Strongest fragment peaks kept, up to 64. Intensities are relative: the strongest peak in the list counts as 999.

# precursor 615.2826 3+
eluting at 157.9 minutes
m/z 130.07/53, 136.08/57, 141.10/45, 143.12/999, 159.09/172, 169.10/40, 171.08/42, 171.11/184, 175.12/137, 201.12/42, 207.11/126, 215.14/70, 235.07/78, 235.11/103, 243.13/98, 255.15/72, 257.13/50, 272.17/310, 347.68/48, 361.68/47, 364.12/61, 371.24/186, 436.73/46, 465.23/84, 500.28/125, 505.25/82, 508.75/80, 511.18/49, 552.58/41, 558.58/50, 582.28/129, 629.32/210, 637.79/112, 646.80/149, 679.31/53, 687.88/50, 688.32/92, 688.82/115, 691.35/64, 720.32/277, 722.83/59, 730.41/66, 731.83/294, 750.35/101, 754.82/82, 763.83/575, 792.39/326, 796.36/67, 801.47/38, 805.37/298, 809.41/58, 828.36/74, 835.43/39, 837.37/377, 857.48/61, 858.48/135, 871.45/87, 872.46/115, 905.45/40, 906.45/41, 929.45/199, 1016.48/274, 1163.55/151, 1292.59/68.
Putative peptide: GIFSM(+15.99)EFSHYEEVPR
Assignment confidence: near certain
Next best: none found
Molecular formula: C83H118N20O26S; Theoretical neutral mass: 1842.8247 Da; Neutral mass: 1842.826 Da
Identified fragments:
mz,ion
143.12,a2
763.83,y12++
837.37,y13++
792.39,y6
272.17,y2
805.37,y13-CH4SO++
731.83,y12-CH4SO++
720.32,y11++
1016.48,y8
629.32,y5
929.45,y7
371.24,y3
171.11,b2
1163.55,y9
646.80,y10++
175.12,y1
582.28,y9++
207.11,internal FS-CO
500.28,y4
688.82,y11-CH4SO++ isotope
637.79,y10-H2O++
235.11,internal FS
688.32,y11-CH4SO++
465.23,y7++
754.82,y12-H2O++
508.75,y8++
235.07,internal SM(+15.99)
828.36,b7
255.15,y2-NH3
1292.59,y10
364.12,internal SM(+15.99)E
136.08,immonium Y
558.58,y13+++
511.18,internal FSM(+15.99)E

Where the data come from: Proteolysis: trypsin. Run on Q Exactive, fragmented with HCD.